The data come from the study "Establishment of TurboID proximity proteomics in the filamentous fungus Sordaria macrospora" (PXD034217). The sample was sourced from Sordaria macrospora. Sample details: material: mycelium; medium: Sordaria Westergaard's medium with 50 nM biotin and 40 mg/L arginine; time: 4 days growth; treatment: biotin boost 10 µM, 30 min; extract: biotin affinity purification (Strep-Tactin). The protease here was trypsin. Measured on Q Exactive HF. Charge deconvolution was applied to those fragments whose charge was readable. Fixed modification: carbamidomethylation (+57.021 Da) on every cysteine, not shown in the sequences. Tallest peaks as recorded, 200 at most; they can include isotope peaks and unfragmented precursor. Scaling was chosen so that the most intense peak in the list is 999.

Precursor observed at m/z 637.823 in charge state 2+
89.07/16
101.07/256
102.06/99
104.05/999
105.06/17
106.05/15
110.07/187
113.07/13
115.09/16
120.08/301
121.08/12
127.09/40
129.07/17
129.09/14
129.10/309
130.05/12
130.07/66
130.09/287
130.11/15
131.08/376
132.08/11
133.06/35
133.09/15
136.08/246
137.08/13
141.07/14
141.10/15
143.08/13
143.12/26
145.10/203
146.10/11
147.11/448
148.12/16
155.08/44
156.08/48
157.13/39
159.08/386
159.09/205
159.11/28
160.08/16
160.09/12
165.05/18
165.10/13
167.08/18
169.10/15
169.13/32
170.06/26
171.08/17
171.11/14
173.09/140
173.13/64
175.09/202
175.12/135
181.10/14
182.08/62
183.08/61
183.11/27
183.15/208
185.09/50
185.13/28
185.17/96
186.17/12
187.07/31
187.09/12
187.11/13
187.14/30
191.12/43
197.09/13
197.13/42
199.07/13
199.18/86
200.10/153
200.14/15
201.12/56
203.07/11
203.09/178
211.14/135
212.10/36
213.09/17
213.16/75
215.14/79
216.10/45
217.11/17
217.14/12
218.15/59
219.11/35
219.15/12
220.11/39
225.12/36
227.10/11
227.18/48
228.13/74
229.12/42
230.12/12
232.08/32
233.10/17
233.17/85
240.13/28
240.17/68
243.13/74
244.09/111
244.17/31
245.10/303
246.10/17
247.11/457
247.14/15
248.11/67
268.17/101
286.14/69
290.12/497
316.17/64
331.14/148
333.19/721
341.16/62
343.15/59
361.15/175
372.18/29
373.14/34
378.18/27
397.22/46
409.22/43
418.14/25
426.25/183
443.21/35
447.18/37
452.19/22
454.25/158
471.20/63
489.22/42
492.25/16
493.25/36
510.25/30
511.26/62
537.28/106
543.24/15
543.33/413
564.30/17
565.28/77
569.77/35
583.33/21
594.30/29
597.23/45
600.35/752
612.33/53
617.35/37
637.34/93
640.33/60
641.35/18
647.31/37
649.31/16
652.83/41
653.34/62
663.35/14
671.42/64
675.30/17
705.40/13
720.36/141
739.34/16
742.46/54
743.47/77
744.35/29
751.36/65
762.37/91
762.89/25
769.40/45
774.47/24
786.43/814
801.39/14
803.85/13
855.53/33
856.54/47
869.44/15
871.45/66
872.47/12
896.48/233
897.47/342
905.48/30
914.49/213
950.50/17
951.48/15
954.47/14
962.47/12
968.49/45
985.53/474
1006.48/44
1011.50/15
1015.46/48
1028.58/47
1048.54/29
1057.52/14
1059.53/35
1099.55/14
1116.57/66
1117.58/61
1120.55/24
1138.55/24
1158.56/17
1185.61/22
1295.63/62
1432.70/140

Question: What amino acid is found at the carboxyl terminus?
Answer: Lysine (K)

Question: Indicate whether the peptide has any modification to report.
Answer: Modifications to report: none.

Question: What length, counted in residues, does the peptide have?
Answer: The peptide has 11 residues.

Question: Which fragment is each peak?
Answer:
147.11 → y1+ +K
333.19 → y2+ +W
543.33 → y4+ +PI
600.35 → y5+ +G
786.43 → y6+ +W
914.49 → y7+ +Q
985.53 → y8+ +A
1116.57 → y9+ +M
594.30 → y10++ +A
159.08 → b2+ +SA
290.12 → b3+ +M
361.15 → b4+ +A
489.22 → b5+ +Q
675.30 → b6+ +W
129.10 → y1-H2O+
130.09 → y1-NH3+
316.17 → y2-NH3+
769.40 → y6-NH3+
897.47 → y7-NH3+
968.49 → y8-NH3+
1099.55 → y9-NH3+
141.07 → b2-H2O+
343.15 → b4-H2O+
131.08 → a2+
127.09 → int GP-CO
155.08 → int GP
175.09 → int AM-CO
183.15 → int PI-CO
200.10 → int AQ
203.09 → int AM
211.14 → int PI
268.17 → int GPI
331.14 → int MAQ
341.16 → int WGP
397.22 → int PIW
443.21 → int AQWG
454.25 → int WGPI
101.07 → imm. Q
104.05 → imm. M
159.09 → imm. W
105.06 → imm. M isotope
148.12 → y1+ isotope
160.08 → b2+ isotope
160.09 → imm. W isotope

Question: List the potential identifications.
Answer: SAMAQWGPIWK
Estimated confidence: near certain, 99%

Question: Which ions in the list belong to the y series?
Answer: y1, y2, y4, y5, y6, y7, y8, y9 and y10.

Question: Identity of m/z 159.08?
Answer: m/z 159.08 is b2+: the first 2 residues (SA), charge 1+.

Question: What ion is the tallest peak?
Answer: mz=104.05; ion=imm. M; description=the immonium ion of methionine